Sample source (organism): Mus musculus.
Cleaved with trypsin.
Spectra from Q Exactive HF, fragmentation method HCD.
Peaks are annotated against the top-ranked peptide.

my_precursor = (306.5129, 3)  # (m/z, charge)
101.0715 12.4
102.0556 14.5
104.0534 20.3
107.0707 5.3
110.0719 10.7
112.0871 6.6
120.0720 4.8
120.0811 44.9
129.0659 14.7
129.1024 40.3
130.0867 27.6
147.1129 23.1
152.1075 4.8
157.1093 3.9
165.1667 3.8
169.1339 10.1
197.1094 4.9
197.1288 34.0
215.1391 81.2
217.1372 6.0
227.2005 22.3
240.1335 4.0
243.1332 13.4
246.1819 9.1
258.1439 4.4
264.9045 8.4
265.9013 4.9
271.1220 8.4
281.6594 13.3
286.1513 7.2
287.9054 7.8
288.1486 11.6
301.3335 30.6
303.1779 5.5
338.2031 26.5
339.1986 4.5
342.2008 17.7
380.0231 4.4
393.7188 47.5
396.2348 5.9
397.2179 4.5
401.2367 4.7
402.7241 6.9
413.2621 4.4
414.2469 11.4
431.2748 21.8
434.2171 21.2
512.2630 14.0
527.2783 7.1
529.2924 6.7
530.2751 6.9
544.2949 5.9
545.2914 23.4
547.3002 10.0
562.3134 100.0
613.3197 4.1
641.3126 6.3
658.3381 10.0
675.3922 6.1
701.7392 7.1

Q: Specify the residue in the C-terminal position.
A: Lysine, written K.

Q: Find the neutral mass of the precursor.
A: (m/z − 1.00728) × 3 = 916.517 Da.

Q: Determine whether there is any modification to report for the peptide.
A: No, there is none to report.

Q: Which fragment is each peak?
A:
y1 +K 147.11
y3 +RQ 431.27
y4 +M 562.31
y4(2+) 281.66
y5 +I 675.39
y5(2+) 338.20
y6(2+) +E 402.72
b2 +LE 243.13
y1-H2O 129.10
y1-NH3 130.09
y2-NH3 258.14
y3-H2O 413.26
y3-NH3 414.25
y4-NH3 545.29
y6-H2O(2+) 393.72
a2 215.14
internal MR 288.15
internal IMRQ 529.29
internal EIMR 530.28
Imm-Q 101.07
Imm-E 102.06
Imm-M 104.05
Imm-R-NH3 112.09

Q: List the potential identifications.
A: LEIMRQK - 99%

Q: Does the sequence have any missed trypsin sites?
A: 1 in total, after R5.

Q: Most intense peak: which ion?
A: The peak at m/z 562.3134 is assigned to y4, which represents the last 4 residues (MRQK), charge 1+.

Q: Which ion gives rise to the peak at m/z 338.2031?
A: At m/z 338.2031 the ion is y5(2+), which denotes the last 5 residues (IMRQK), charge 2+.